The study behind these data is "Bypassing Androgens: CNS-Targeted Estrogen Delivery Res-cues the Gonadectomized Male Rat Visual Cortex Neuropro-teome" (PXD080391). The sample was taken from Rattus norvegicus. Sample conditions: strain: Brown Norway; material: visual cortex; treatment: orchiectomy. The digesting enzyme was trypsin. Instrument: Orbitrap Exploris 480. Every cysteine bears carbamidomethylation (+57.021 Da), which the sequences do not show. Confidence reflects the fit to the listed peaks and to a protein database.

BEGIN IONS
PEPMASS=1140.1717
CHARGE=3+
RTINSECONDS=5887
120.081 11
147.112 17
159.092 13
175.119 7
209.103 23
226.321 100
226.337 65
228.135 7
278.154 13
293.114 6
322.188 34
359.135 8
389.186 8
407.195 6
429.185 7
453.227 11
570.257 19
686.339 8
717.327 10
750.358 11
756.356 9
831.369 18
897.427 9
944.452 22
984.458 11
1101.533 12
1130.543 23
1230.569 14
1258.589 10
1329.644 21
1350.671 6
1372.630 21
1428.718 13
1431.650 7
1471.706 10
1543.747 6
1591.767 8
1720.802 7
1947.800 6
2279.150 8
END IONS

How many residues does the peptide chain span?
29 residues long.

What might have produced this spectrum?
1. AHIMPAEFSSCSLNSDEAVNQWLNFYEMK (almost certain, 99%)

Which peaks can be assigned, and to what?
120.081 imm F, 147.112 y1, 159.092 imm W, 209.103 b2, 228.135 internal LN, 278.154 y2, 293.114 internal YE, 322.188 b3, 389.186 y3-18, 407.195 y3, 429.185 internal NQW, 453.227 b4, 570.257 y4, 717.327 y5, 750.358 b7, 831.369 y6, 897.427 b8, 944.452 y7, 984.458 b9, 1258.589 y9, 1372.630 y10, 1471.706 y11

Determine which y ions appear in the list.
y1, y2, y3, y4, y5, y6, y7, y9, y10 and y11.

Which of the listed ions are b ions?
b2, b3, b4, b7, b8 and b9.

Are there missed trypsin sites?
It has none.